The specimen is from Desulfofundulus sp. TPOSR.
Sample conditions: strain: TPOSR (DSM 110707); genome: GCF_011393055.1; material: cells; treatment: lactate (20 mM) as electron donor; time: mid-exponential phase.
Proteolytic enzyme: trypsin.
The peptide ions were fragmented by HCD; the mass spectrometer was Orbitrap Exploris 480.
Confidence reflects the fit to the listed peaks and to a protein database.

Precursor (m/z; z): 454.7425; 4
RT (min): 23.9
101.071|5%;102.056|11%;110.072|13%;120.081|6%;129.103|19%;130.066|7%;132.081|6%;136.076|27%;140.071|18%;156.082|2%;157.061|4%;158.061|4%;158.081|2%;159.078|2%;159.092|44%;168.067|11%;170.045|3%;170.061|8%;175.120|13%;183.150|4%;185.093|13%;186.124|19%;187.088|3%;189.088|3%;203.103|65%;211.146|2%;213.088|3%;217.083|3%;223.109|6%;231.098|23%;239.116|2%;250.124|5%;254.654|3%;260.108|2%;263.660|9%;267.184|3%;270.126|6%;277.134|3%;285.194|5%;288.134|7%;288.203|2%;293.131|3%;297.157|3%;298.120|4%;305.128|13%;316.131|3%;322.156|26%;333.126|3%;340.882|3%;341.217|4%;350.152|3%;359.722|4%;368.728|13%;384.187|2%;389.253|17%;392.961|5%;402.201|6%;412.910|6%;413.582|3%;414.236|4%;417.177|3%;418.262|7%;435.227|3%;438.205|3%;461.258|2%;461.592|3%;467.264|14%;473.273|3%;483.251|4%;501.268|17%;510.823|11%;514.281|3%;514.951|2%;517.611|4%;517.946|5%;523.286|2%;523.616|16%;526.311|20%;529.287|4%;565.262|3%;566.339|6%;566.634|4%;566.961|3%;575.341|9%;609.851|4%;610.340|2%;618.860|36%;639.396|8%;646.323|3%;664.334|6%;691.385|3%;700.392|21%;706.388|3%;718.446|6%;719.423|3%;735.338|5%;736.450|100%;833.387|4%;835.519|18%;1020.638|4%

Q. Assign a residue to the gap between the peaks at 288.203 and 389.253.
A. Gap of 101.050 observed, consistent with residue mass 101.048 for threonine (T).

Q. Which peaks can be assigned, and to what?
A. 175.12: y1 | 288.20: y2 | 389.25: y3 | 526.31: y4 | 263.66: y4(2+) | 639.40: y5 | 736.45: y6 | 368.73: y6(2+) | 835.52: y7 | 418.26: y7(2+) | 1020.64: y9 | 510.82: y9(2+) | 340.88: y9(3+) | 575.34: y10(2+) | 618.86: y11(2+) | 412.91: y11(3+) | 700.39: y12(2+) | 467.26: y12(3+) | 529.29: y13(3+) | 231.10: b2 | 417.18: b3 | 186.12: y3-18(2+) | 254.65: y4-18(2+) | 718.45: y6-18 | 719.42: y6-17 | 359.72: y6-18(2+) | 566.34: y10-18(2+) | 609.85: y11-18(2+) | 610.34: y11-17(2+) | 691.39: y12-18(2+) | 213.09: b2-18 | 203.10: a2 | 183.15: internal PL-28 | 189.09: internal SE-28 | 211.15: internal PL | 217.08: internal SE | 239.12: internal HT | 285.19: internal GKV | 288.13: internal EW-28 | 298.12: internal EW-18 | 316.13: internal EW | 322.16: internal WY-28 | 350.15: internal WY | 402.20: internal SEGK | 414.24: internal EGKV | 102.06: Imm-E | 110.07: Imm-H | 136.08: Imm-Y | 159.09: Imm-W | 341.22: y9(3+) 13C

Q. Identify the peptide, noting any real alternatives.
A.
1) TEWYSEGKVPLHTLR (confidence 0.99)

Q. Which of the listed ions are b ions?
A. b2 and b3.

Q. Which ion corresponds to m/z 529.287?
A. The signal at m/z 529.287 is annotated y13(3+): the last 13 residues (WYSEGKVPLHTLR), charge 3+.

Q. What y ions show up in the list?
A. y1, y2, y3, y4, y5, y6, y7, y9, y10, y11, y12 and y13.

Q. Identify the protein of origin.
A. Small ribosomal subunit protein uS3 (rpsC, A0A6N7ILR6, Desulfofundulus thermobenzoicus), residues 165 to 179 (other genes whose proteins hold it: 1).